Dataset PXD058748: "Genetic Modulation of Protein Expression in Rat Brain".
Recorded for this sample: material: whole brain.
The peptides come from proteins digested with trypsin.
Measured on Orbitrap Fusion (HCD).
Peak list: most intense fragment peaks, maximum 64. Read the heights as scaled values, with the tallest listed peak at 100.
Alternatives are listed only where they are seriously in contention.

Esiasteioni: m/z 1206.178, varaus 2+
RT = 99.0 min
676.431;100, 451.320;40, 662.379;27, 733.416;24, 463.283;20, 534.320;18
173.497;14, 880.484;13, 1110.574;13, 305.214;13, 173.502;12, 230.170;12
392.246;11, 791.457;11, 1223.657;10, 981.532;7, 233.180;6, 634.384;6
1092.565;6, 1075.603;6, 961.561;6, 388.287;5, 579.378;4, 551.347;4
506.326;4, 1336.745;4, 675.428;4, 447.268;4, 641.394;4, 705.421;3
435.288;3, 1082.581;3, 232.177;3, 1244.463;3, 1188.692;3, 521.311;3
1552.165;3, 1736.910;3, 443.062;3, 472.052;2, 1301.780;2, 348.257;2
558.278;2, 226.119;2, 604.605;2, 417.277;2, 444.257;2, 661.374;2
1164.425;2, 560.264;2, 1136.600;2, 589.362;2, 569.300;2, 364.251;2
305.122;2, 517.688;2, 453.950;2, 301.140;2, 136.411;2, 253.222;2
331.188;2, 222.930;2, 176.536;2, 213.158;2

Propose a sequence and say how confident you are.
[+304.2071]-SAAQAFTELLNGLDPQK[+304.2071]
Certainty: 99%
Could also be: none in contention

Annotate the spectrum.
[(451.320, "y1"), (579.378, "y2"), (676.431, "y3"), (791.457, "y4"), (961.561, "y6"), (1075.603, "y7"), (1188.692, "y8"), (1301.780, "y9"), (392.246, "b1"), (463.283, "b2"), (534.320, "b3"), (662.379, "b4"), (733.416, "b5"), (880.484, "b6"), (981.532, "b7"), (1110.574, "b8"), (1223.657, "b9"), (1336.745, "b10"), (1092.565, "b8-H2O"), (364.251, "a1"), (435.288, "a2"), (506.326, "a3"), (634.384, "a4"), (705.421, "a5"), (1082.581, "a8"), (226.119, "internal-PQ"), (305.214, "cleaved tag")]

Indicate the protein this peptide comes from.
E3 ubiquitin-protein ligase TTC3 (Ttc3, D3ZSP7), residues 528 to 544; number of other genes with the same peptide: 1.

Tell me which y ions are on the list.
y1, y2, y3, y4, y6, y7, y8 and y9.